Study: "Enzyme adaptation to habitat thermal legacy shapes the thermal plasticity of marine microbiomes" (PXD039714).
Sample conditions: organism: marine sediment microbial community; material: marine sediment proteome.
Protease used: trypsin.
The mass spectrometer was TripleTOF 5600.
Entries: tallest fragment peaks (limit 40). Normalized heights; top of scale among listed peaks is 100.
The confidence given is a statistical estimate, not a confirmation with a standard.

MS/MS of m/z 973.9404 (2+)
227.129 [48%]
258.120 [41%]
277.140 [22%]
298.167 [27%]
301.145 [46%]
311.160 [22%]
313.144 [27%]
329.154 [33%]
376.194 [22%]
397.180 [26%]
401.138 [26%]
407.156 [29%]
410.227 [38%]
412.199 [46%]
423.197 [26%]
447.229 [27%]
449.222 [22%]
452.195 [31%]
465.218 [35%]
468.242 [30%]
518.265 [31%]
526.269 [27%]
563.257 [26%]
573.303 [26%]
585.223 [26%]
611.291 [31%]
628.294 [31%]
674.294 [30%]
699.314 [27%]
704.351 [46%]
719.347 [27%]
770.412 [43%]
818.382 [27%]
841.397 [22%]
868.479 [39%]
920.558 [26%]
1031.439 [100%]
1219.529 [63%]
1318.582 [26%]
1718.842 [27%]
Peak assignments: 447.229 y3; 518.265 y4; 704.351 y5; 1031.439 y8; 1219.529 y10; 1318.582 y11; 585.223 int(PDDWA)
ID: AEGAVNSVGMPDDWANWK (0.90)
Modified residues: none
Molecular formula: C85H123N23O28S
Monoisotopic mass: 1945.8629 Da
Error: +1.7 ppm
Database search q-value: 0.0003
Measured neutral mass: 1945.866 Da
Stretches of unproven order: A1-S7, G9-M10, P11-D13, N16-K18